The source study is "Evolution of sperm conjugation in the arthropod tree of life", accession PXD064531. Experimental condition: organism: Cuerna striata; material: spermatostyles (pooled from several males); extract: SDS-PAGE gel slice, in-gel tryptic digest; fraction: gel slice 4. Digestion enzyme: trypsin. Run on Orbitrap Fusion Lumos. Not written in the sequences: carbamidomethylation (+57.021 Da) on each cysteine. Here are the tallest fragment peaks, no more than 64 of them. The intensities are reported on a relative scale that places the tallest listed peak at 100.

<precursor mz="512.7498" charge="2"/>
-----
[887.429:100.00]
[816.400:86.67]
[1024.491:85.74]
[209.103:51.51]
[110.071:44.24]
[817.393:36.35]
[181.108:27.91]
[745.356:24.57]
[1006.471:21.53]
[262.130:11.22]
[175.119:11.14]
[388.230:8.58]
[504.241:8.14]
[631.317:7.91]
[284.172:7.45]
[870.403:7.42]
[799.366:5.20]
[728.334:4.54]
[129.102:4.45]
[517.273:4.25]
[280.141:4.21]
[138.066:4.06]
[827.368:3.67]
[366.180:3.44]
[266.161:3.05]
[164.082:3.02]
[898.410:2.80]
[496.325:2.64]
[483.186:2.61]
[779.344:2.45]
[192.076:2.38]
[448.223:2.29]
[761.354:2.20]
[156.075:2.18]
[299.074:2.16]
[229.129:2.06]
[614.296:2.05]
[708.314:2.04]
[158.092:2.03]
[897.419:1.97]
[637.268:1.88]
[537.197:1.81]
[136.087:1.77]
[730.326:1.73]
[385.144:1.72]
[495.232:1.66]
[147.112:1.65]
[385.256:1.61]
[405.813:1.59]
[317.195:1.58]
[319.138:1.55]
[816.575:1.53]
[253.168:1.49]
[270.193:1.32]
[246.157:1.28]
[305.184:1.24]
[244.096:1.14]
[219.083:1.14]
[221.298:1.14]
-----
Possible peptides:
1) HAANNEAAAR 0.99
Precursor error: +0.4 ppm
Explained intensity: 80%
From protein: Dynein light chain (g.8032, A0A1B6GCN3)
Interpreted peaks:
mz,ion
110.071,immonium H
158.092,y1-NH3
175.119,y1
181.108,a2
209.103,b2
229.129,y2-NH3
246.157,y2
262.130,b3-H2O
280.141,b3
317.195,y3
319.138,b6++
388.230,y4
504.241,prec-NH3++
517.273,y5
614.296,y6-NH3
631.317,y6
637.268,b6
708.314,b7
728.334,y7-NH3
745.356,y7
779.344,b8
799.366,y8-NH3
816.400,y8
870.403,y9-NH3
887.429,y9
1024.491,prec